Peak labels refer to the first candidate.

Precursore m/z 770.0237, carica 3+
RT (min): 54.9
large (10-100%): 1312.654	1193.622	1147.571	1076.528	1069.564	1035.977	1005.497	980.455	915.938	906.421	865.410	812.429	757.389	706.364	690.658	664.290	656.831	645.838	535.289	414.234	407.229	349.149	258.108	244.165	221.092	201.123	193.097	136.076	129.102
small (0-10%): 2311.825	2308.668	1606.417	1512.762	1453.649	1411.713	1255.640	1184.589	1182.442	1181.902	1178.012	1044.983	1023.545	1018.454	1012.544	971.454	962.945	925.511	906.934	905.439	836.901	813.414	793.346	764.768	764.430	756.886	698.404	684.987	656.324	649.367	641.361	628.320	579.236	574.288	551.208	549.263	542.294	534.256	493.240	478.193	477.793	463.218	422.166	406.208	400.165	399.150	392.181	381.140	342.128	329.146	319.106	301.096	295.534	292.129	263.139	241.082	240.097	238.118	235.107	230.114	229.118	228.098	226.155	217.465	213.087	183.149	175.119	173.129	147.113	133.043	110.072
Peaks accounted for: 147.11: y1; 244.17: y2; 407.23: y3; 649.37: y5; 812.43: y6; 925.51: y7; 1012.54: y8; 1069.56: y9; 535.29: y9(2+); 1184.59: y10; 1255.64: y11; 628.32: y11(2+); 1312.65: y12; 656.83: y12(2+); 1411.71: y13; 706.36: y13(2+); 1512.76: y14; 756.89: y14(2+); 836.90: y15(2+); 865.41: y16(2+); 915.94: y17(2+); 980.46: y18(2+); 221.09: b2; 349.15: b3; 478.19: b4; 579.24: b5; 129.10: y1-H2O; 226.16: y2-H2O; 906.93: y17-H2O(2+); 971.45: y18-H2O(2+); 1035.98: y19-NH3(2+); 193.10: a2; 173.13: internal-TV-CO; 201.12: internal-TV; 230.11: internal-QE-CO; 240.10: internal-QE-H2O; 258.11: internal-QE; 292.13: internal-YQ; 301.10: internal-TGC[Carbamidomethyl]-H2O; 319.11: internal-TGC[Carbamidomethyl]; 406.21: internal-YNK; 133.04: C(cam) immonium; 136.08: Y immonium; 757.39: y14(2+)+i
Ranked matches: {"GYQETGC[Carbamidomethyl]TVGADGSLYNKYPK": "firm, 99%"}
Mods: carbamidomethylation on C7 | Formula: C100H150N26O35S | Mass error: +0.7 ppm | Share of listed intensity explained: 64% | Bonds covered: 18 of 20 | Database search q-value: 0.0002 | Precursor neutral mass: 2307.049 Da

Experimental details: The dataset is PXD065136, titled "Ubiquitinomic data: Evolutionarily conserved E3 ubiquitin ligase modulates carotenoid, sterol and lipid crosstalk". Sample from Phaffia rhodozyma. Experimental condition: strain: CBS 6938; genotype: wild type; material: cells; time: 12 h culture; extract: K-ε-GG ubiquitin remnant peptide enrichment. The digesting enzyme was trypsin. Instrument used: Q Exactive HF-X. Fragmentation used: HCD.